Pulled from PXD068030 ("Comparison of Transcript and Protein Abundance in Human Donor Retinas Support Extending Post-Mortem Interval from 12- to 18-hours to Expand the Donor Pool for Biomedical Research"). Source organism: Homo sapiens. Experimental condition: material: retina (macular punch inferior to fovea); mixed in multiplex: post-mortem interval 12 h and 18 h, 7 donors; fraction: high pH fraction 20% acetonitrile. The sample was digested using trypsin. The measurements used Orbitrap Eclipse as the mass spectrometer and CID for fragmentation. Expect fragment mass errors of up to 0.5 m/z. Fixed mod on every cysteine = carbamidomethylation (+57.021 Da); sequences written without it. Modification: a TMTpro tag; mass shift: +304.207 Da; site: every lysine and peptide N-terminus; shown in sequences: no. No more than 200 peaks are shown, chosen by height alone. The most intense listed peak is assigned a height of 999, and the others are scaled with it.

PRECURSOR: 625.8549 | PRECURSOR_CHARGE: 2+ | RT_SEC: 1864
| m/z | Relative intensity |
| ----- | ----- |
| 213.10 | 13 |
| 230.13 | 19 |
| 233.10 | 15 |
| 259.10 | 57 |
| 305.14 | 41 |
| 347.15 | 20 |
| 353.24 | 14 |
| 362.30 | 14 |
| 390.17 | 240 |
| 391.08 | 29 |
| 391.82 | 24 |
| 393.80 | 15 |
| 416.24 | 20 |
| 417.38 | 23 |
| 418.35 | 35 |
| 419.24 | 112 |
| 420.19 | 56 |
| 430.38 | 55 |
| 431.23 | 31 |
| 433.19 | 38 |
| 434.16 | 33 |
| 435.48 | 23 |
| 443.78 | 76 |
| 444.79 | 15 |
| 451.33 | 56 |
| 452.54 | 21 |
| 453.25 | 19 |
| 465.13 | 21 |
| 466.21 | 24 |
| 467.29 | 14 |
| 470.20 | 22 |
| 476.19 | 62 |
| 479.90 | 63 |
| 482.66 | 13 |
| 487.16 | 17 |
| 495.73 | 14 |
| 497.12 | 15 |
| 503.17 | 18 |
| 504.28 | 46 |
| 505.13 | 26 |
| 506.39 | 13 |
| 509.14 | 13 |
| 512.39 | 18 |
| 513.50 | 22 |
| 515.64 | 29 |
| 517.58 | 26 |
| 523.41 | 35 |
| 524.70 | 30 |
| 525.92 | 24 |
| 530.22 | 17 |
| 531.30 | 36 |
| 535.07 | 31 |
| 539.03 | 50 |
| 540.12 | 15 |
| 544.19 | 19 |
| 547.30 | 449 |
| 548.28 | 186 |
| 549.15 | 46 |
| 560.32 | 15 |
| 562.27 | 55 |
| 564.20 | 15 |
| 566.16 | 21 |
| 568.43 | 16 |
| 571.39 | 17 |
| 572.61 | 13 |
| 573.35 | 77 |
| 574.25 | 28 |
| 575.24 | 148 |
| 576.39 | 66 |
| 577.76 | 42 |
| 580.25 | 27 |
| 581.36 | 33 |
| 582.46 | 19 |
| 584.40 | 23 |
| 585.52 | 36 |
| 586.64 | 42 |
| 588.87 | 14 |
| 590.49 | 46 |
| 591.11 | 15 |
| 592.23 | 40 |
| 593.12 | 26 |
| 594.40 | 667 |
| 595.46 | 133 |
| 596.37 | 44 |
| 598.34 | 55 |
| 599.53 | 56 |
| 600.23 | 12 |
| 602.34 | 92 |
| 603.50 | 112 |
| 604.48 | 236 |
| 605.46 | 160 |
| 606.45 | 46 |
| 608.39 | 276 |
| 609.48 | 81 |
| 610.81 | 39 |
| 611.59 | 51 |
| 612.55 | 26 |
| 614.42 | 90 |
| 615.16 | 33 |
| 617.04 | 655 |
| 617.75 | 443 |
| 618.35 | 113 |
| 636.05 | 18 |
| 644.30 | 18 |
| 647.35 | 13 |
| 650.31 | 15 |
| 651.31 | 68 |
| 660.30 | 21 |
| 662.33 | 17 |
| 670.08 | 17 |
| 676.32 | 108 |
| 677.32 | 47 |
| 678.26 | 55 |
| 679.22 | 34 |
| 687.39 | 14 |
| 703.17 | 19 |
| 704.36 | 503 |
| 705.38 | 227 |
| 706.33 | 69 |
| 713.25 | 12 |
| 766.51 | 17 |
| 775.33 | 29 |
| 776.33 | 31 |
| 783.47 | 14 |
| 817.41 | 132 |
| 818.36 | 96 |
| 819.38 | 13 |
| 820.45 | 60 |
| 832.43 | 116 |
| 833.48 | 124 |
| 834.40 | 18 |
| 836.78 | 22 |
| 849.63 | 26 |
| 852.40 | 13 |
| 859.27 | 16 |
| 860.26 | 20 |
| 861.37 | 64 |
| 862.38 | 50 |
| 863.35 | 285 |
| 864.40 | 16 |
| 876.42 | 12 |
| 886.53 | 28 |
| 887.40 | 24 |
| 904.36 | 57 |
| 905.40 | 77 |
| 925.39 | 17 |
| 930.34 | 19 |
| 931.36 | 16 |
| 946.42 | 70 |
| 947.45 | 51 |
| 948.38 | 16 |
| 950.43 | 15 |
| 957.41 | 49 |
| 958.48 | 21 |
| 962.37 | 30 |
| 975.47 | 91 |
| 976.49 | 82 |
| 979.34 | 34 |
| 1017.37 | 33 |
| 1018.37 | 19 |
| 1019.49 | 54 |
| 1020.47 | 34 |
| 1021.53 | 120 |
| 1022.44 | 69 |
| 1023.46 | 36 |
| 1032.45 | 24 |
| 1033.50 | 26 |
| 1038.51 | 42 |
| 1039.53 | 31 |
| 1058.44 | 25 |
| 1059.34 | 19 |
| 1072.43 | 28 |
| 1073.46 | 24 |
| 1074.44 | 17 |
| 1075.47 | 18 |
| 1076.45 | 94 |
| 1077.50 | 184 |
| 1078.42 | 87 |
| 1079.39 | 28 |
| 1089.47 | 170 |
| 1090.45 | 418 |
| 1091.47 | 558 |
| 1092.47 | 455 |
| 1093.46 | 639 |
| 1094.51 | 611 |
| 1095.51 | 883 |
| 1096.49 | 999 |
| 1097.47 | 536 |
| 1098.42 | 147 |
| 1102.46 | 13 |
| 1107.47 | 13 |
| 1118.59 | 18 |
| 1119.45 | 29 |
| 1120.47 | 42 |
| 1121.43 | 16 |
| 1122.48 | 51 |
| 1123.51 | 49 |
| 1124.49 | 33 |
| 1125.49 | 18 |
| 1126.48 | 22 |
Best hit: NGVELSATR - 0.90
Elemental formula: C46[13C]7H92N14[15N]2O18
Theoretical neutral mass: 1249.6951 Da
Bond coverage: 7 of 8
Source protein: Neuroplastin (NPTN, Q9Y639)
Neutral mass: 1249.695 Da
Order not shown by the fragments: S6-A7
Peak assignments: y5 547.30 | y6 676.32 | y7 775.33 | y8 832.43 | b1 419.24 | b2 476.19 | b3 575.24 | b4 704.36 | b5 817.41 | b7 975.47 | b8 1076.45 | y4-H2O 416.24 | b6-H2O 886.53 | prec-H2O(2+) 617.04 | prec-NH3(2+) 617.75 | y5 isotope 548.28 | b3 isotope 576.39 | y6 isotope 677.32 | b4 isotope 705.38